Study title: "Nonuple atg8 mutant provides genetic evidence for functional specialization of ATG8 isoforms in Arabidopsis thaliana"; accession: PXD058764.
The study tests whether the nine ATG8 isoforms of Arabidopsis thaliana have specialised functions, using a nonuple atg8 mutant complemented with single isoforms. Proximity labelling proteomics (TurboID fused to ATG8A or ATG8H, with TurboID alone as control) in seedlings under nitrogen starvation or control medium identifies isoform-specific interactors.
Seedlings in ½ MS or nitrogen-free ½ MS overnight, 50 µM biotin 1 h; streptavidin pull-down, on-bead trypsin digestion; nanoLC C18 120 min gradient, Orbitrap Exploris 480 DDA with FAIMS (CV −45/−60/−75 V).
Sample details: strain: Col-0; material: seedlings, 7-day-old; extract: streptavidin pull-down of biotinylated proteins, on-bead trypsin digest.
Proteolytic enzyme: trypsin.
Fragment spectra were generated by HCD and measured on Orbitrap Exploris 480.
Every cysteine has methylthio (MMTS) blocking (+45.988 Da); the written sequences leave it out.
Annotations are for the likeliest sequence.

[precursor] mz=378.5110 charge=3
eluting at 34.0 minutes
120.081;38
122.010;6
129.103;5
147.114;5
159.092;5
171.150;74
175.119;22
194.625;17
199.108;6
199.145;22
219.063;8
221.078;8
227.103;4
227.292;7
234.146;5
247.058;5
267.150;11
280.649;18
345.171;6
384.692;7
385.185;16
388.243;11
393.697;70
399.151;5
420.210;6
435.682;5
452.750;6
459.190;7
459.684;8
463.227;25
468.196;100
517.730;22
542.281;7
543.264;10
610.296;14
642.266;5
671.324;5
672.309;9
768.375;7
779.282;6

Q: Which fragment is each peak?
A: 171.150 [a2]; 175.119 [y1]; 194.625 [y3++]; 199.108 [internal PE-CO]; 199.145 [b2]; 219.063 [internal CP-CO]; 227.103 [internal PE]; 247.058 [internal CP]; 280.649 [y5++]; 345.171 [y6++]; 384.692 [y7-H2O++]; 385.185 [y7-NH3++]; 388.243 [y3]; 393.697 [y7++]; 399.151 [internal PEGD]; 459.190 [y8-H2O++]; 459.684 [y8-NH3++]; 468.196 [y8++]; 517.730 [y9++]; 542.281 [y5-H2O]; 543.264 [y5-NH3]; 671.324 [y6-H2O]; 672.309 [y6-NH3]; 768.375 [y7-H2O]

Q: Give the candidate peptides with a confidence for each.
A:
  VVCPEGDGRR 99%

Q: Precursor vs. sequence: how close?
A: The calculated m/z equals 378.5112; accordingly, the error equals -0.5 ppm.

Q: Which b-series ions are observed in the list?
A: b2.

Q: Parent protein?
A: Protease 1 (P15636, Achromobacter lyticus), residues 215 to 224.